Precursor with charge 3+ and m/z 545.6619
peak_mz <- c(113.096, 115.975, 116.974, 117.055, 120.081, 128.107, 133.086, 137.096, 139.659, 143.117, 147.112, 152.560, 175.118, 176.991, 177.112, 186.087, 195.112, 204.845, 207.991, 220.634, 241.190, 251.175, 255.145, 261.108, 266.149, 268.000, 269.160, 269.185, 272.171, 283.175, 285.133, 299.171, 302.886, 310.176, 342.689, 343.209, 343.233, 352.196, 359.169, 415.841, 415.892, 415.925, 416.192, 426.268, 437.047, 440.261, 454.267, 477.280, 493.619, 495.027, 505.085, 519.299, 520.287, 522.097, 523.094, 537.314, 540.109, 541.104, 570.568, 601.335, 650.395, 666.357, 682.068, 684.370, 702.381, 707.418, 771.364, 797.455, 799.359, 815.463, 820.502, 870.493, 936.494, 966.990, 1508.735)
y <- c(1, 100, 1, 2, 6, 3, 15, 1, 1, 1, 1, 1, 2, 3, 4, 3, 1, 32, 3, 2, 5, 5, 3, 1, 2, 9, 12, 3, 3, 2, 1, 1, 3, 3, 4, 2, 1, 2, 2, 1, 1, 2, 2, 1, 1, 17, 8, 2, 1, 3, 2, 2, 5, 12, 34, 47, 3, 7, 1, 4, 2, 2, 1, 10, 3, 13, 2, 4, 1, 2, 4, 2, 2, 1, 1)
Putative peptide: (+42.01)-LLGQFTLIGIPPAPR [0.90]
Mods: acetylation on the N-terminus | Calculated monoisotopic mass: 1633.9556 Da | Precursor error: +5.1 ppm | Explained intensity: 37% | Backbone bonds with an ion: 12 of 14 | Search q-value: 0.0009 | Source protein: Stress-70 protein, mitochondrial (Hspa9, P38647) | Protein positions: 499-513 | Neutral mass: 1633.964 Da | Order not fixed by the main ion series: L1-L2, G3-Q4
Labelled peaks: 175.118 y1 | 272.171 y2 | 343.209 y3 | 440.261 y4 | 220.634 y4++ | 537.314 y5 | 269.160 y5++ | 650.395 y6 | 707.418 y7 | 820.502 y8 | 269.185 b2 | 454.267 b4 | 601.335 b5 | 702.381 b6 | 815.463 b7 | 255.145 y2-NH3 | 520.287 y5-NH3 | 251.175 b2-H2O | 684.370 b6-H2O | 797.455 b7-H2O | 128.107 a1 | 241.190 a2 | 426.268 a4 | 266.149 internal-PPA | 299.171 internal-LGQ | 120.081 imm(F)

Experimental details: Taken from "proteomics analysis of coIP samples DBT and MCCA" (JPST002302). The origin of the sample is Mus musculus. Recorded for this sample: genotype: wild type; treatment: IgG control pull-down. The peptides come from proteins digested with trypsin. Fragmentation by HCD; spectra measured on Q Exactive.